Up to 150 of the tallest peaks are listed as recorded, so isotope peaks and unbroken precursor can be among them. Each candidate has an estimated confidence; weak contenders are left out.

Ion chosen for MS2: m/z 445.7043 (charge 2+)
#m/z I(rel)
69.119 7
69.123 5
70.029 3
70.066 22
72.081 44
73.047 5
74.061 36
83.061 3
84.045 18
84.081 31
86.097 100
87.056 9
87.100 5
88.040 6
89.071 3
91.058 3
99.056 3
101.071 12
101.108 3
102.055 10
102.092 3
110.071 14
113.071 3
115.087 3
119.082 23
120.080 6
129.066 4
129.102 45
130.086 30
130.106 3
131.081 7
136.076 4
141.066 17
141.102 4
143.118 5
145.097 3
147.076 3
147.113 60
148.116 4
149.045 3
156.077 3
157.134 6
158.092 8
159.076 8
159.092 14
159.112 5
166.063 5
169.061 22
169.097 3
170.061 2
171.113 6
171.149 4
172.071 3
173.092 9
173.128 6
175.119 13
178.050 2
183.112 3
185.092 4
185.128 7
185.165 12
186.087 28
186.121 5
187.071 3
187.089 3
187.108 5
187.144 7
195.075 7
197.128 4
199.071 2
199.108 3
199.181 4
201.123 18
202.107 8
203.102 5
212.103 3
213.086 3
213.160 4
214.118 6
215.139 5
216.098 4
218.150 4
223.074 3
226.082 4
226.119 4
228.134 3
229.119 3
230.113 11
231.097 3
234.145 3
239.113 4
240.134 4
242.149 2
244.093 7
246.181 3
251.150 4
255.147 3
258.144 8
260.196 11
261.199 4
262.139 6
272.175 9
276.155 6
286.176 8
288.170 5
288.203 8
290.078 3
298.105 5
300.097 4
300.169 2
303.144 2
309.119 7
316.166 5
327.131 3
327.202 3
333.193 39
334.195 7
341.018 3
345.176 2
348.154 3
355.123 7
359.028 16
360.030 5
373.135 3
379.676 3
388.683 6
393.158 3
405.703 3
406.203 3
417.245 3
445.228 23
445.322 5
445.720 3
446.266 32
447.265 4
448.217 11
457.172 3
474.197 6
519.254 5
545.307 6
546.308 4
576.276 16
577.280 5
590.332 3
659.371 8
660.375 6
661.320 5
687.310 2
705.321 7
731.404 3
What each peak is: 147.113 -> y1; 333.193 -> y2; 448.217 -> y3; 519.254 -> y4; 576.276 -> y5; 705.321 -> y6; 186.087 -> b2; 129.102 -> y1-H2O; 130.086 -> y1-NH3; 316.166 -> y2-NH3; 687.310 -> y6-H2O; 169.061 -> b2-NH3; 298.105 -> b3-NH3; 355.123 -> b4-NH3; 158.092 -> a2; 244.093 -> internal-GAD; 373.135 -> internal-EGAD; 84.045 -> immonium E-H2O; 84.081 -> immonium K-NH3; 87.056 -> immonium N; 88.040 -> immonium D; 101.108 -> immonium K; 102.055 -> immonium E; 159.092 -> immonium W; 130.106 -> y1-H2O 13C; 148.116 -> y1 13C; 187.089 -> b2 13C; 334.195 -> y2 13C; 577.280 -> y5 13C
Shortlist:
1) ANEGADWK, probability 99%
Modified residues: none
Formula: C38H55N11O14
Theoretical neutral mass: 889.3930 Da
Precursor mass error: +1.2 ppm
Explained intensity: 33%
Backbone bonds with an ion: 6 of 7
Protein: SERPINE1 mRNA-binding protein 1 isoform X1 (serbp1a, F1Q5Q3)
Location: 291-298
Organism: Danio rerio

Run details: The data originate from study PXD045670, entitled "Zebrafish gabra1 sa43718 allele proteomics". Source species: Danio rerio. Proteomics of whole brain homogenates from zebrafish larvae carrying the gabra1 sa43718 nonsense allele compared with wildtype siblings. Pools of nine brains per genotype with two biological replicates were analysed to find proteins with abnormal expression after loss of gabra1 function. Peptides were generated by digestion with trypsin. For these measurements the instrument was Q Exactive.